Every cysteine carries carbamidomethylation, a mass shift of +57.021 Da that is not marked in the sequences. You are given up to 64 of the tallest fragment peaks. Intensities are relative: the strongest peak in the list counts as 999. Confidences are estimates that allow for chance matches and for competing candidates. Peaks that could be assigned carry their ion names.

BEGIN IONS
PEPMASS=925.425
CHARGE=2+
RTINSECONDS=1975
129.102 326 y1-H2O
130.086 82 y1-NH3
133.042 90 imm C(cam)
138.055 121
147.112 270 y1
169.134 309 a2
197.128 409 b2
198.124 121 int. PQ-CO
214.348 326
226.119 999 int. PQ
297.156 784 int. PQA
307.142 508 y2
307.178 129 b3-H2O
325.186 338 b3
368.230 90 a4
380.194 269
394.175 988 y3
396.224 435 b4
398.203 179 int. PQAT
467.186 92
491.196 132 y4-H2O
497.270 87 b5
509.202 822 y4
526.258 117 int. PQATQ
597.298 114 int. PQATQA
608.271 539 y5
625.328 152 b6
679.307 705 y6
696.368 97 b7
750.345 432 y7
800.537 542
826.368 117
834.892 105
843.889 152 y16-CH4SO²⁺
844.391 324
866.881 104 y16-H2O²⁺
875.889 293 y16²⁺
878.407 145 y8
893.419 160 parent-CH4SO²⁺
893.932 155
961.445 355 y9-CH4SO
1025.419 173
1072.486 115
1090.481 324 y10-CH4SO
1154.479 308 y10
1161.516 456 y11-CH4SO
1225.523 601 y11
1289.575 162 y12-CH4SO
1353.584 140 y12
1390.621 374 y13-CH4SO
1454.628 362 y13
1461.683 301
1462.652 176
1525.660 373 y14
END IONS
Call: VPQATQAEM(ox)QAAVDSCK
Conf.: 99%
Not ruled out: n/a
Modified residues: oxidation on M9
Explained intensity: 83%
Bond coverage: 15 of 16
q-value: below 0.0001
Taxon: Dreissena polymorpha
Residues the ladder does not order: E8-M9

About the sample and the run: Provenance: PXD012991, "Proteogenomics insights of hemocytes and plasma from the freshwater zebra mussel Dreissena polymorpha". Species: Dreissena polymorpha. Digest: trypsin. Recorded on Q Exactive.